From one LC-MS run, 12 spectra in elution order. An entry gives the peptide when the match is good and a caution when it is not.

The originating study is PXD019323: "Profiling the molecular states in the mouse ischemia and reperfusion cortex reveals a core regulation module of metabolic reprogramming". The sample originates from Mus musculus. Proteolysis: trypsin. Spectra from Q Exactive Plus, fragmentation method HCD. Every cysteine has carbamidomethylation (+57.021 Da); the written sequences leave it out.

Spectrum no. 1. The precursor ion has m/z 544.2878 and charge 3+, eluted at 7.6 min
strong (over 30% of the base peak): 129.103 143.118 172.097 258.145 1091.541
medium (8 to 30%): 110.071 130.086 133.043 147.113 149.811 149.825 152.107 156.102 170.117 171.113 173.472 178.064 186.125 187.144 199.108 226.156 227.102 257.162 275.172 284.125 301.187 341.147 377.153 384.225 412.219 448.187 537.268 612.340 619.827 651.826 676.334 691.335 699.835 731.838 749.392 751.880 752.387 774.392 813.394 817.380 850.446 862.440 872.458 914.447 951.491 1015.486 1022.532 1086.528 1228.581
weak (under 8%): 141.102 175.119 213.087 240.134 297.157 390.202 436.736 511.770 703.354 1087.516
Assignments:
- y1+ +K, 147.113
- y2+ +Q, 275.172
- y3+ +D, 390.202
- y4+ +F, 537.268
- y8+, 1091.541
- y11++ +EGK, 703.354
- y12++ +P, 751.880
- b2+ +KP, 226.156
- b4+ +EG, 412.219
- y1-H2O+, 129.103
- y1-NH3+, 130.086
- y2-H2O+, 257.162
- y2-NH3+, 258.145
- b8-H2O+, 862.440
- a4+, 384.225
- internal-PEG, 284.125
- internal-PDQ, 341.147
- internal-PDQK(+86.04)FD, 817.380
- y12++ M+1, 752.387
Peptide matches:
1. KPEGKPDQK(+86.04)FDQK (confidence 0.85)
Molecular formula: C72H115N19O24; Matched intensity: 35%

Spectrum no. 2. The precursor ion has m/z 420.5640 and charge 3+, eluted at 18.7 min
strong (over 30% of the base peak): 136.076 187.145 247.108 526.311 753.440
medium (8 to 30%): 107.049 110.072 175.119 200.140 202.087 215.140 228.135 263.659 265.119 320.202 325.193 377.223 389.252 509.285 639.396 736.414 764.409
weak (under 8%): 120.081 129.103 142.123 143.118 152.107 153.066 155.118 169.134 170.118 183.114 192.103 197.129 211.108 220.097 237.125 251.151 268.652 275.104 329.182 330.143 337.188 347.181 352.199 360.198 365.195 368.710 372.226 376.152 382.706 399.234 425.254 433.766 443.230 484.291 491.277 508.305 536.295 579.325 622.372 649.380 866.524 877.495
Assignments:
- y1+ +R, 175.119
- y2+ +K(+86.04), 389.252
- y3+ +H, 526.311
- y3++, 263.659
- y4+ +I, 639.396
- y4++, 320.202
- y5+ +N, 753.440
- y5++, 377.223
- y6+ +I, 866.524
- y6++, 433.766
- y7++ +T, 484.291
- y2-NH3+, 372.226
- y3-NH3+, 509.285
- y4-NH3+, 622.372
- y5-NH3+, 736.414
- y5-NH3++, 368.710
- y6-NH3++, 425.254
- b2-H2O+, 275.104
- b3-H2O+, 376.152
- a2+, 265.119
- internal-TI-CO, 187.145
- internal-TI-H2O, 197.129
- internal-IN-CO, 200.140
- internal-TI, 215.140
- internal-IN, 228.135
- internal-IH, 251.151
- internal-TIN, 329.182
- internal-HK(+86.04), 352.199
- internal-NIH, 365.195
- internal-NIHK(+86.04), 579.325
- Imm-H, 110.072
- Imm-Y, 136.076
Peptide matches:
1. EYTINIHK(+86.04)R (confidence 0.90)
Molecular formula: C56H90N16O17; Matched intensity: 74%

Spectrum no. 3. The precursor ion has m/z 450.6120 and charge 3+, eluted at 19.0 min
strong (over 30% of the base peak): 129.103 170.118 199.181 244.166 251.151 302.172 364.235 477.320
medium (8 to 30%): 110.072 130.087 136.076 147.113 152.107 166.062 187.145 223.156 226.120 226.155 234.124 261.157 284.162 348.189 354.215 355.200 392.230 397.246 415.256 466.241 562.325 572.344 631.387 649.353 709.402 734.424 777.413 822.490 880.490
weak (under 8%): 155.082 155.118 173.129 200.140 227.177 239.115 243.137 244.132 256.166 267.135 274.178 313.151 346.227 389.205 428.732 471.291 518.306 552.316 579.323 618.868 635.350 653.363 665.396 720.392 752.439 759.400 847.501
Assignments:
- y1+ +K, 147.113
- y2+ +P, 244.166
- y4+ +VQ, 471.291
- y5+ +T, 572.344
- y6+ +H, 709.402
- y6++, 355.200
- y7+ +L, 822.490
- y9++ +SK(+86.04), 562.325
- y10++ +L, 618.868
- b2+ +IL, 227.177
- y1-H2O+, 129.103
- y1-NH3+, 130.087
- y2-H2O+, 226.155
- y3-H2O+, 354.215
- a2+, 199.181
- internal-LSK(+86.04)-H2O, 397.246
- internal-LSK(+86.04), 415.256
- internal-HTVQ, 466.241
- internal-SK(+86.04)LH, 552.316
- Imm-H, 110.072
Peptide matches:
1. ILSK(+86.04)LHTVQPK (confidence 0.85)
Molecular formula: C62H108N16O17; Matched intensity: 37%

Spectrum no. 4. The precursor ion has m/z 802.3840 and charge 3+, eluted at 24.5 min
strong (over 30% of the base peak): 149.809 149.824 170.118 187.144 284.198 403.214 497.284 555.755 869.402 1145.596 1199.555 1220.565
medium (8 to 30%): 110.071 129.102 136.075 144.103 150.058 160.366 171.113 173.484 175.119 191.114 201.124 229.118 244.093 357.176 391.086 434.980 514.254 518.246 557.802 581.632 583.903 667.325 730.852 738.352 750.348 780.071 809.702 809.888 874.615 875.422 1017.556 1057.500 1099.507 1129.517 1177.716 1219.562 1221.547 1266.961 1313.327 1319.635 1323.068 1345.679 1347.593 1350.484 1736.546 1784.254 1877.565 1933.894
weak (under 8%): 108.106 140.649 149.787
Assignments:
- y1+ +R, 175.119
- y3+ +PM, 403.214
- y4+ +D, 518.246
- y9+, 1145.596
- y11+ +AE, 1345.679
- y12++ +D, 730.852
- y14++ +GT, 809.888
- y15++ +M, 875.422
- b2+ +VE, 229.118
- b3+ +Q, 357.176
- a2+, 201.124
Peptide matches:
1. VEQDLAMGTDAEGEKIK(+72.02)DPMR (confidence 0.50)
2. VEQDLAMGTDAEGEK(+72.02)IKDPMR (confidence 0.35)

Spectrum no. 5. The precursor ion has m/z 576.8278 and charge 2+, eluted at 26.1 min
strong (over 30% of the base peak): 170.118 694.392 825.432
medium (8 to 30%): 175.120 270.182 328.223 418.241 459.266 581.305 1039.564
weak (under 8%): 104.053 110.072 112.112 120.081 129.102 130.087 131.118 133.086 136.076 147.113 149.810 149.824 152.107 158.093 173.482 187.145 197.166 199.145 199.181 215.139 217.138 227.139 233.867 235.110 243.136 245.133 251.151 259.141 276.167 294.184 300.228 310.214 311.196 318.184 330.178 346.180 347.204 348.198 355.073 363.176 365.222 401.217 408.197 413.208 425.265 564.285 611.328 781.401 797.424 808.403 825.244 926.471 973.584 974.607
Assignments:
- y1+ +R, 175.120
- y2+ +T, 276.167
- y3+ +A, 347.204
- y4+ +A, 418.241
- y5+ +Y, 581.305
- y6+ +L, 694.392
- y7+ +M, 825.432
- y8+ +K(+86.04), 1039.564
- b2+ +LK(+86.04), 328.223
- b3+ +M, 459.266
- y1-NH3+, 158.093
- y2-NH3+, 259.141
- y3-NH3+, 330.178
- y4-NH3+, 401.217
- y5-NH3+, 564.285
- y7-NH3+, 808.403
- b2-H2O+, 310.214
- b2-NH3+, 311.196
- a2+, 300.228
- internal-ML-CO, 217.138
- internal-YA, 235.110
- internal-ML, 245.133
- internal-K(+86.04)M-CO, 318.184
- internal-K(+86.04)M, 346.180
- internal-MLY, 408.197
- Imm-M, 104.053
- Imm-Y, 136.076
Peptide matches:
1. LK(+86.04)MLYAATR (confidence 0.90)
Molecular formula: C52H89N13O14S; Matched intensity: 66%

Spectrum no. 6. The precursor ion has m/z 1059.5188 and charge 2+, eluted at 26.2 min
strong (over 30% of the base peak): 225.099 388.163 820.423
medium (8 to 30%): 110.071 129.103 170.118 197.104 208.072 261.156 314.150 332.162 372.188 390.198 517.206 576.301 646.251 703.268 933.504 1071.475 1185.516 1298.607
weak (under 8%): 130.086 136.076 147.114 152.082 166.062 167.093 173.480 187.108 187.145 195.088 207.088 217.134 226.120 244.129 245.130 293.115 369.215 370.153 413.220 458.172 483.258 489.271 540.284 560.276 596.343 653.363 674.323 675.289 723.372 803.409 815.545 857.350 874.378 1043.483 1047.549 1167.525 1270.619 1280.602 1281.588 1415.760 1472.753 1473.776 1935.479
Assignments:
- y1+ +K, 147.114
- y2+ +N, 261.156
- y3+ +E, 390.198
- y4+ +V, 489.271
- y5+ +S, 576.301
- y6+ +F, 723.372
- y7+ +P, 820.423
- y8+ +L, 933.504
- y9+ +N, 1047.549
- y12+ +PGK(+86.04), 1415.760
- b2+ +SH, 225.099
- b3+ +Y, 388.163
- b4+ +E, 517.206
- b5+ +E, 646.251
- b6+ +G, 703.268
- b8+ +PG, 857.350
- b9+ +K(+86.04), 1071.475
- b10+ +N, 1185.516
- b11+ +L, 1298.607
- y1-H2O+, 129.103
- y1-NH3+, 130.086
- y2-NH3+, 244.129
- y3-H2O+, 372.188
- y7-NH3+, 803.409
- b2-H2O+, 207.088
- b3-H2O+, 370.153
- b10-H2O+, 1167.525
- b11-H2O+, 1280.602
- b11-NH3+, 1281.588
- a2+, 197.104
- a9+, 1043.483
- a11+, 1270.619
- internal-SV, 187.108
- internal-PF-CO, 217.134
- internal-PF, 245.130
- internal-YE, 293.115
- internal-PFS-H2O, 314.150
- internal-PFS, 332.162
- internal-PGK(+86.04), 369.215
- internal-PGK(+86.04)N, 483.258
- internal-PFSVE, 560.276
- internal-PGK(+86.04)NL, 596.343
- Imm-H, 110.071
- Imm-Y, 136.076
Peptide matches:
1. SHYEEGPGK(+86.04)NLPFSVENK (confidence 0.90)
Molecular formula: C94H140N24O32; Matched intensity: 83%

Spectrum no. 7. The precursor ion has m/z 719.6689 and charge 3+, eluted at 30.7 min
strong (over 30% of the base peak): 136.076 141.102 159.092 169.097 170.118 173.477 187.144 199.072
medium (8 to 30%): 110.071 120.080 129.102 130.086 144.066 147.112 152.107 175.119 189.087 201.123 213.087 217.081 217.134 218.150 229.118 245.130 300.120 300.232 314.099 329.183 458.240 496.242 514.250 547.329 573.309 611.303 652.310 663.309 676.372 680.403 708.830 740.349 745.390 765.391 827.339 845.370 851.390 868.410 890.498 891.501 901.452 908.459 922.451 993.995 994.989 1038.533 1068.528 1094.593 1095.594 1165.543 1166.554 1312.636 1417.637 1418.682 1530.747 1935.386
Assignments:
- y1+ +K, 147.112
- y2+ +A, 218.150
- y5+ +TYE, 611.303
- y6+ +E, 740.349
- y7+ +Q, 868.410
- y9+ +SL, 1068.528
- y11+ +PF, 1312.636
- b2+ +DT, 217.081
- b12+, 1417.637
- y1-H2O+, 129.102
- y1-NH3+, 130.086
- y2-NH3+, 201.123
- y3-H2O+, 329.183
- y7-NH3+, 851.390
- b2-H2O+, 199.072
- b3-H2O+, 314.099
- b7-H2O+, 827.339
- a2+, 189.087
- internal-PDS, 300.120
- internal-PDSK(+86.04), 514.250
- Imm-F, 120.080
- Imm-Y, 136.076
Peptide matches:
1. DTDPDSK(+86.04)PFSLQETYEAK (confidence 0.40)

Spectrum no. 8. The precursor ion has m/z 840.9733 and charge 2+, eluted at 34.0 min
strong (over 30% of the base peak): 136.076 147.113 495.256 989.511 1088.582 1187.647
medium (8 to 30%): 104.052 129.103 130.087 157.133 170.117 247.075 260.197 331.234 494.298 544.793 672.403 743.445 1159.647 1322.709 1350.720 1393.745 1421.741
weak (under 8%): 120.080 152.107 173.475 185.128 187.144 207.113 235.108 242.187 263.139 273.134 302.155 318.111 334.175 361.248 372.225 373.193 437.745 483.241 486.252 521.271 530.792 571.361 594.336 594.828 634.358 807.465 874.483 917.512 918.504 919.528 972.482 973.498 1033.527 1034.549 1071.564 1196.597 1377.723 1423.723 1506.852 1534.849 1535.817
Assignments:
- y1+ +K, 147.113
- y2+ +L, 260.197
- y3+ +A, 331.234
- y4+ +Y, 494.298
- y7+ +DVV, 807.465
- b4+, 571.361
- b5+ +T, 672.403
- b6+ +A, 743.445
- b7+ +M, 874.483
- b7++, 437.745
- b8+ +D, 989.511
- b8++, 495.256
- b9+ +V, 1088.582
- b9++, 544.793
- b10+ +V, 1187.647
- b10++, 594.336
- b11+ +Y, 1350.720
- b12+ +A, 1421.741
- b13+ +L, 1534.849
- y1-H2O+, 129.103
- y1-NH3+, 130.087
- y2-H2O+, 242.187
- y13-H2O+, 1506.852
- b8-NH3+, 972.482
- b8-H2O++, 486.252
- b9-NH3+, 1071.564
- a10+, 1159.647
- a11+, 1322.709
- a12+, 1393.745
- internal-AL-CO, 157.133
- internal-AL, 185.128
- internal-YA-CO, 207.113
- internal-YA, 235.108
- internal-MD, 247.075
- internal-VY, 263.139
- internal-AMD, 318.111
- internal-VYA, 334.175
- Imm-M, 104.052
- Imm-Y, 136.076
Peptide matches:
1. RK(+86.04)TVTAMDVVYALK (confidence 0.85)
Molecular formula: C75H129N19O22S; Matched intensity: 86%

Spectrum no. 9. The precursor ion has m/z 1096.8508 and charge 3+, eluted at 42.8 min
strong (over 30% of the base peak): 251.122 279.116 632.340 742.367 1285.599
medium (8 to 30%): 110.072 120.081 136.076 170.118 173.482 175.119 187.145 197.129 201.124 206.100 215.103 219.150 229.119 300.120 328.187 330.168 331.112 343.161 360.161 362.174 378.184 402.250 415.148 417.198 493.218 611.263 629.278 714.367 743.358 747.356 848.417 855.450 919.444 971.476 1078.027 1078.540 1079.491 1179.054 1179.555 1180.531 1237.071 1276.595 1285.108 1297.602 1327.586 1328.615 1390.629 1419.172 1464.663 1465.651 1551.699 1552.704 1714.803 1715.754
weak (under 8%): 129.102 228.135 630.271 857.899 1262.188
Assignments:
- y1+ +R, 175.119
- y3+ +NI, 402.250
- y5+ +TE, 632.340
- y6+ +D, 747.356
- y7+ +T, 848.417
- y8+ +A, 919.444
- y9+ +C, 1079.491
- y10+ +T, 1180.531
- y11+ +F, 1327.586
- y12+ +H, 1464.663
- y13+ +S, 1551.699
- y17++, 1078.027
- y19++ +SD, 1179.054
- y21++ +PD, 1285.108
- b2+ +MF, 279.116
- b3+ +V, 378.184
- b4+ +D, 493.218
- y21-NH3++, 1276.595
- a2+, 251.122
- internal-DL-CO, 201.124
- internal-VD, 215.103
- internal-LN, 228.135
- internal-DL, 229.119
- internal-PDS, 300.120
- internal-VDL, 328.187
- internal-DK(+86.04), 330.168
- internal-DLN, 343.161
- internal-FVD, 362.174
- internal-PDSD, 415.148
- internal-SDK(+86.04), 417.198
- internal-PDSDK(+86.04), 629.278
- internal-PDSDK(+86.04)I, 742.367
- Imm-H, 110.072
- Imm-F, 120.081
- Imm-Y, 136.076
- y19++ M+1, 1179.555
- y21++ M+1, 1285.599
- y13+ M+1, 1552.704
Peptide matches:
1. MFVDLNPDSDK(+86.04)IIYSHFTCATDTENIR (confidence 0.85)
Molecular formula: C143H218N36O49S2; Matched intensity: 72%

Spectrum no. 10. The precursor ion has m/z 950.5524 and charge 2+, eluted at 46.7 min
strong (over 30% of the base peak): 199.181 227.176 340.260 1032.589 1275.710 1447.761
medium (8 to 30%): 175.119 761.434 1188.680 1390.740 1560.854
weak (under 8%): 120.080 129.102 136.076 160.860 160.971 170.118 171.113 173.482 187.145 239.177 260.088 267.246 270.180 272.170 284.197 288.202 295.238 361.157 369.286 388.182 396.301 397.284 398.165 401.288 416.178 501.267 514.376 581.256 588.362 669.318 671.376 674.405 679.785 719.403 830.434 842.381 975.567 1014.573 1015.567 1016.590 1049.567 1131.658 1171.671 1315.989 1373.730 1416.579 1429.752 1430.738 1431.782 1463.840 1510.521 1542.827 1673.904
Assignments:
- y1+ +R, 175.119
- y2+ +L, 288.202
- y3+ +L, 401.288
- y4+ +L, 514.376
- y5+ +C, 674.405
- y6+ +S, 761.434
- y7+ +K(+86.04), 975.567
- y8+ +G, 1032.589
- y9+ +V, 1131.658
- y10+ +G, 1188.680
- y11+ +S, 1275.710
- y12+ +D, 1390.740
- y13+ +G, 1447.761
- y14+ +I, 1560.854
- b2+ +LL, 227.176
- b3+ +L, 340.260
- y8-H2O+, 1014.573
- y8-NH3+, 1015.567
- y13-H2O+, 1429.752
- y13-NH3+, 1430.738
- y14-H2O+, 1542.827
- a2+, 199.181
- internal-IG, 171.113
- internal-GDS, 260.088
- internal-LIG, 284.197
- internal-SCL, 361.157
- internal-LLIG, 397.284
Peptide matches:
1. LLLIGDSGVGK(+86.04)SCLLLR (confidence 0.90)
Molecular formula: C84H150N22O25S; Matched intensity: 84%

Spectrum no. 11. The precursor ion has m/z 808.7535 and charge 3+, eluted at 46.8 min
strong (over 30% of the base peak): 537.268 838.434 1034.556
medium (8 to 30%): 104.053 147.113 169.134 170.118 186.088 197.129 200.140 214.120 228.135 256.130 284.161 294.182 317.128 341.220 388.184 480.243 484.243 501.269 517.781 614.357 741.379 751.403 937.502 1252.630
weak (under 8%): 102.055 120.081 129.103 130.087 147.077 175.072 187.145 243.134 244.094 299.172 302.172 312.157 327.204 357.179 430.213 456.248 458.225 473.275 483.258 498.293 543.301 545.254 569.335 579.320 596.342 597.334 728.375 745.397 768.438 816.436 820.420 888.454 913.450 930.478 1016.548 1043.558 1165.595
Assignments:
- y1+ +K, 147.113
- y2+ +F, 294.182
- y4+ +GE, 480.243
- y5+ +G, 537.268
- y6+ +K(+86.04), 751.403
- y7+ +S, 838.434
- y8+ +V, 937.502
- y9+ +P, 1034.556
- y9++, 517.781
- y10+ +M, 1165.595
- y11+ +S, 1252.630
- b2+ +SS, 175.072
- b4+ +VN, 388.184
- b5+ +L, 501.269
- b6+ +L, 614.357
- b7+ +M, 745.397
- b8+ +A, 816.436
- b9+ +N, 930.478
- b10+ +L, 1043.558
- y1-H2O+, 129.103
- y1-NH3+, 130.087
- y7-H2O+, 820.420
- y9-H2O+, 1016.548
- b3-H2O+, 256.130
- b5-H2O+, 483.258
- b5-NH3+, 484.243
- b6-H2O+, 596.342
- b9-NH3+, 913.450
- a2+, 147.077
- a5+, 473.275
- internal-PV-CO, 169.134
- internal-AN, 186.088
- internal-PV, 197.129
- internal-NL-CO, 200.140
- internal-VN, 214.120
- internal-NL, 228.135
- internal-LE, 243.134
- internal-GGE, 244.094
- internal-PVS, 284.161
- internal-ANL, 299.172
- internal-SK(+86.04), 302.172
- internal-MAN, 317.128
- internal-VNL, 327.204
- internal-NLL, 341.220
- internal-NLE, 357.179
- internal-LMAN, 430.213
- internal-K(+86.04)GGE, 458.225
- internal-PVSK(+86.04), 498.293
- Imm-E, 102.055
- Imm-M, 104.053
- Imm-F, 120.081
Peptide matches:
1. SSVNLLMANLESMPVSK(+86.04)GGEFK (confidence 0.90)
Molecular formula: C105H174N26O35S2; Matched intensity: 88%

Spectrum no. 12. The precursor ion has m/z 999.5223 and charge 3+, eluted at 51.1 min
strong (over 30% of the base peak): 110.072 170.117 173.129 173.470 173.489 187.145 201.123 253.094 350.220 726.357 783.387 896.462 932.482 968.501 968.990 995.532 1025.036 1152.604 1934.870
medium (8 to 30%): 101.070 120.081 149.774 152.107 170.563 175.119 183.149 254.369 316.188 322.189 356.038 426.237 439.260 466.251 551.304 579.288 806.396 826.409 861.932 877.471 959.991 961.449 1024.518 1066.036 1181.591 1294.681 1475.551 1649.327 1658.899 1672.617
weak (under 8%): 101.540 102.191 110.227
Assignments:
- b3+ +VIH, 350.220
- b5+ +DN, 579.288
- b6+ +F, 726.357
- b7+ +G, 783.387
- b8+ +I, 896.462
- b9+ +V, 995.532
- b11+ +EG, 1181.591
- b12+ +L, 1294.681
- b17++, 932.482
- b19++ +AI, 1024.518
- b20-H2O++, 1066.036
- b22-NH3++, 1152.604
- internal-HAI, 322.189
- Imm-Q, 101.070
- Imm-H, 110.072
- Imm-F, 120.081
Peptide matches:
1. VIHDNFGIVEGLMTTVHAITATQK(+86.04)TVD (confidence 0.40)